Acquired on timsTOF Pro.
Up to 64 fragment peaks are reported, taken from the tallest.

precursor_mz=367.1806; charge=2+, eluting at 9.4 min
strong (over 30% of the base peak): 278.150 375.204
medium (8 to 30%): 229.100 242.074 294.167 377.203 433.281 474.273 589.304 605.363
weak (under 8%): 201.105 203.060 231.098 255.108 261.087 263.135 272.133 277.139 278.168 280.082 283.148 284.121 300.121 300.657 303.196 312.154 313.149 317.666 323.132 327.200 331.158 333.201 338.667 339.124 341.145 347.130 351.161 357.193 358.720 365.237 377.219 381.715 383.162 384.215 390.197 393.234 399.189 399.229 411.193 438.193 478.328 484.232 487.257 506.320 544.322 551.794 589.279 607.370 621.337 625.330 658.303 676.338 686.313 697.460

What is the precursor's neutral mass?
732.347 Da, where the mass equals 2 times (m/z − 1.00728).

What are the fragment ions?
y2 +MK 278.15 | y3 +P 375.20 | y4 +V 474.27 | y5 +D 589.30 | y6 +S 676.34 | y6^2 338.67 | y3-H2O 357.19 | b3-H2O 242.07 | b4-H2O 341.15 | b5-H2O 438.19 | PM-CO internal 201.11 | PM internal 229.10 | DVP internal 312.15 | SDVP internal 399.19

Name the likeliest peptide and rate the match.
GSDVPMK
Estimated probability: 0.99

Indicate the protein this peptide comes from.
NADPH-dependent aldehyde reductase 1, chloroplastic-like (LOC101506833, A0A1S2XVM2, Cicer arietinum), residues 279 to 285 (not unique: other genes encoding it, 1).

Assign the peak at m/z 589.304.
m/z 589.304, ion y5, the last 5 residues (DVPMK), charge 1+.

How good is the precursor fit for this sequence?
The mass error is -1.3 ppm, as the calculated m/z is 367.1811.

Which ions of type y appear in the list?
y2, y3, y4, y5 and y6.